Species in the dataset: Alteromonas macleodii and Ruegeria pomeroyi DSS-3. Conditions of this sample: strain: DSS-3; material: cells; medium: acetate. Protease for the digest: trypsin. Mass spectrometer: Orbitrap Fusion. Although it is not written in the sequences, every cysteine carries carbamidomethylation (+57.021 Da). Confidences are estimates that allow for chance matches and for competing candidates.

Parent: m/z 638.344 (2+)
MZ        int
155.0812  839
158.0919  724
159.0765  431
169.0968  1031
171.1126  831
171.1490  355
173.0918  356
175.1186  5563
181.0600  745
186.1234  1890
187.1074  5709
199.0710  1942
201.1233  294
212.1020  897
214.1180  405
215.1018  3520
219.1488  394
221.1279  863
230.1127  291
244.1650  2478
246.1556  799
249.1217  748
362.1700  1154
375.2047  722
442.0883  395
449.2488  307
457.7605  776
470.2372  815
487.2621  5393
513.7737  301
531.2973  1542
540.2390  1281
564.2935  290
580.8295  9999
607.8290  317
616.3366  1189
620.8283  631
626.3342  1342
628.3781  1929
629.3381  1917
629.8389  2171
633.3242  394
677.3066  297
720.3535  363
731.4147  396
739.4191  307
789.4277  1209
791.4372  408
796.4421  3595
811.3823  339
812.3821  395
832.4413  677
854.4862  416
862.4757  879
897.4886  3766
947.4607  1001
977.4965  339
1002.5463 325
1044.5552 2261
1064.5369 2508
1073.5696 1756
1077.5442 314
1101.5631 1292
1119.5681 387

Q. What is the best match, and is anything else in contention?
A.
* DVFTGLRPGSAR | 99%

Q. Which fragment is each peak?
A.
  155.0812 internal PG
  158.0919 y1-NH3
  159.0765 internal TG
  171.1126 internal GL
  175.1186 y1
  187.1074 a2
  215.1018 b2
  221.1279 internal FT-CO
  246.1556 y2
  249.1217 internal FT
  362.1700 b3
  449.2488 y9-NH3++
  457.7605 y9++
  470.2372 y5-NH3
  487.2621 y5
  531.2973 y10++
  580.8295 y11++
  626.3342 y6-NH3
  629.3381 precursor-H2O++
  629.8389 precursor-H2O++ M+1
  633.3242 b6
  739.4191 y7-NH3
  789.4277 b7
  796.4421 y8-NH3
  897.4886 y9-NH3
  1044.5552 y10-NH3
  1073.5696 a11
  1101.5631 b11